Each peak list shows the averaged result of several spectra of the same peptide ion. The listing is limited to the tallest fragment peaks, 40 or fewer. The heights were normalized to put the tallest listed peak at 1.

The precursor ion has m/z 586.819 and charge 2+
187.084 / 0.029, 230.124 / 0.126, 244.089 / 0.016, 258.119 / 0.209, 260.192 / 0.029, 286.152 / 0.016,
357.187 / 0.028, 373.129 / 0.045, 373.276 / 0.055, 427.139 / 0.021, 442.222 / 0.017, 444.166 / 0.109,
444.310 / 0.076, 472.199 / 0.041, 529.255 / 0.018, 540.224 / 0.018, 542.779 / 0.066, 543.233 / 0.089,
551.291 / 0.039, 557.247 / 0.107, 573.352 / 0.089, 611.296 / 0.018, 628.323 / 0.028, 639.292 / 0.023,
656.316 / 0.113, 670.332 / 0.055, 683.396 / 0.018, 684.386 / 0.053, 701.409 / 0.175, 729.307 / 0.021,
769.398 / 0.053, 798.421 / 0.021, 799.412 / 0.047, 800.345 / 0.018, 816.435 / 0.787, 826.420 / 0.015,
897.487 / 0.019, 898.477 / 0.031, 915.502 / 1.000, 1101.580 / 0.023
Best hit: AWVDQEALLK (0.99)
Formula: C54H85N13O16 | Calculated mass: 1171.6237 Da | Cleavages seen: 8 of 9
Fragment annotation:
187.084 / 0.029 [?], 230.124 / 0.126 [a2], 244.089 / 0.016 [internal-DQ], 258.119 / 0.209 [b2], 260.192 / 0.029 [y2], 286.152 / 0.016 [internal-WV],
357.187 / 0.028 [b3], 373.129 / 0.045 [internal-DQE], 373.276 / 0.055 [y3], 427.139 / 0.021 [?], 442.222 / 0.017 [internal-QEAL], 444.166 / 0.109 [internal-DQEA],
444.310 / 0.076 [y4], 472.199 / 0.041 [internal-VDQE], 529.255 / 0.018 [?], 540.224 / 0.018 [?], 542.779 / 0.066 [y9-NH3^2], 543.233 / 0.089 [?],
551.291 / 0.039 [y9^2], 557.247 / 0.107 [?], 573.352 / 0.089 [y5], 611.296 / 0.018 [?], 628.323 / 0.028 [?], 639.292 / 0.023 [?],
656.316 / 0.113 [?], 670.332 / 0.055 [?], 683.396 / 0.018 [y6-H2O], 684.386 / 0.053 [y6-NH3], 701.409 / 0.175 [y6], 729.307 / 0.021 [b6],
769.398 / 0.053 [?], 798.421 / 0.021 [y7-H2O], 799.412 / 0.047 [y7-NH3], 800.345 / 0.018 [b7], 816.435 / 0.787 [y7], 826.420 / 0.015 [?],
897.487 / 0.019 [y8-H2O], 898.477 / 0.031 [y8-NH3], 915.502 / 1.000 [y8], 1101.580 / 0.023 [y9]

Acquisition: The sample was prepared from Zea mays. How were the ions fragmented? By CID.